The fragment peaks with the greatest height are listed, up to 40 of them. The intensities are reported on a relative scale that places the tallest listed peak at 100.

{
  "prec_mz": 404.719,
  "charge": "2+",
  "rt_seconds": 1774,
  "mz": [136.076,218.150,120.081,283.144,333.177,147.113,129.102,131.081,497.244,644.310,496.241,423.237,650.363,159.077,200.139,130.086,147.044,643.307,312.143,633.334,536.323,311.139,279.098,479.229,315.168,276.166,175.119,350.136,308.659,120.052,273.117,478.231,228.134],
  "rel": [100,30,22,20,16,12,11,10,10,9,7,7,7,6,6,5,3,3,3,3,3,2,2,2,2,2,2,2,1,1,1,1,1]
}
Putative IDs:
1) SANIFTR [98%]
Formula: C35H57N11O11
Monoisotopic mass: 807.4239 Da
Matched intensity: 20%
Fragment ions: 120.081: Imm-F; 131.081: a2; 159.077: b2; 175.119: y1; 273.117: b3; 276.166: y2; 423.237: y3; 536.323: y4; 633.334: y5-NH3; 650.363: y5

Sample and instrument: Enzyme used for proteolysis: trypsin. These are HCD spectra.